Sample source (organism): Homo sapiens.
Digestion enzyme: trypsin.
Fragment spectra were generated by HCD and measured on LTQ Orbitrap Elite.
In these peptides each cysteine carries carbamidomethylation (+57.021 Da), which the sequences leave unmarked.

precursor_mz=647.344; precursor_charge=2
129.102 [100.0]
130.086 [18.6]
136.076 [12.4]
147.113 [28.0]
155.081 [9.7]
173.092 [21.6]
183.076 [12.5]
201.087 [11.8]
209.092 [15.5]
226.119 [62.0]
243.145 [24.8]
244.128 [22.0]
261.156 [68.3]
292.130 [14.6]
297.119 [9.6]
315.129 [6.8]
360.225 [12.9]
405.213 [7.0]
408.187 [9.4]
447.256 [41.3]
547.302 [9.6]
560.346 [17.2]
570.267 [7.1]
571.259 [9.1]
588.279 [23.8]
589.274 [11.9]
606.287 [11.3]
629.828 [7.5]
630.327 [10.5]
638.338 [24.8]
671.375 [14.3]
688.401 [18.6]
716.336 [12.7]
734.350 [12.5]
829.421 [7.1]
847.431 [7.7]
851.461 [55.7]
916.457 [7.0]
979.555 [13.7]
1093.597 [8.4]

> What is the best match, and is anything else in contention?
EANKYQISVNK (near certain)

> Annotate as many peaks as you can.
129.102: y1-H2O, 130.086: y1-NH3, 136.076: Imm-Y, 147.113: y1, 173.092: a2, 183.076: b2-H2O, 201.087: b2, 243.145: y2-H2O, 244.128: y2-NH3, 261.156: y2, 292.130: internal YQ, 297.119: b3-H2O, 315.129: b3, 360.225: y3, 405.213: internal YQI, 447.256: y4, 547.302: y9 2+, 560.346: y5, 588.279: b5-H2O, 606.287: b5, 638.338: precursor-H2O 2+, 671.375: y6-NH3, 688.401: y6, 716.336: b6-H2O, 734.350: b6, 829.421: b7-H2O, 847.431: b7, 851.461: y7, 916.457: b8-H2O, 979.555: y8, 1093.597: y9

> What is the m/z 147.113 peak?
mz=147.113; ion=y1; description=the last residue (K), charge 1+

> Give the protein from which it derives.
Fibrinogen beta chain (FGB, P02675), residues 364 to 374.